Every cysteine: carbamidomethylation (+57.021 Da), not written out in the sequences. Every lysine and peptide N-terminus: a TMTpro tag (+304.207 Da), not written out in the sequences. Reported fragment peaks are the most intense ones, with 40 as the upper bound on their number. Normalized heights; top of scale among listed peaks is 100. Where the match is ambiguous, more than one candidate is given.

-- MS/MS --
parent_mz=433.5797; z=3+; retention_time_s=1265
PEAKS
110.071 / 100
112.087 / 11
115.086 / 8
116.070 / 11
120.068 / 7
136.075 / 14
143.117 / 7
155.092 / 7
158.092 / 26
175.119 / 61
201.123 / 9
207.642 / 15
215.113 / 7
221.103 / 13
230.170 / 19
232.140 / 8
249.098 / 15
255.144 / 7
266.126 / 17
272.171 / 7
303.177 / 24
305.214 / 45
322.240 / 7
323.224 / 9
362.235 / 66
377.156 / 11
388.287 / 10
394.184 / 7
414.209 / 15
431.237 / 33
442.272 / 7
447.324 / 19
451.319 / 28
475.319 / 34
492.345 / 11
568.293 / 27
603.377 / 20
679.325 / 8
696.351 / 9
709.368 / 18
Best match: GLQQHQAGR
Reliability: 99%
Lower-ranked matches: none in contention
Formula: C48[13C]7H92N18[15N]2O16
Theoretical neutral mass: 1297.7176 Da
Error: -0.2 ppm
Matched intensity: 69%
Backbone bonds with an ion: 8 of 8
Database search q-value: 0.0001
Organism: Mus musculus
Measured neutral mass: 1297.717 Da
Assigned peaks: 110.071 = imm H; 112.087 = imm R-17; 158.092 = y1-17; 175.119 = y1; 215.113 = y2-17; 232.140 = y2; 266.126 = internal QH; 303.177 = y3; 305.214 = whole tag; 362.235 = b1; 394.184 = internal QQH; 414.209 = y4-17; 431.237 = y4; 447.324 = a2; 475.319 = b2; 568.293 = y5; 603.377 = b3; 679.325 = y6-17; 696.351 = y6

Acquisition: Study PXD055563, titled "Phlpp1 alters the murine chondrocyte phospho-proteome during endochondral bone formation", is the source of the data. Organism of origin: Mus musculus. Experimental condition: material: chondrocytes; extract: total protein (unenriched); fraction: 12. Proteolytic enzyme: trypsin. The experiment used Orbitrap Fusion Lumos as its mass spectrometer.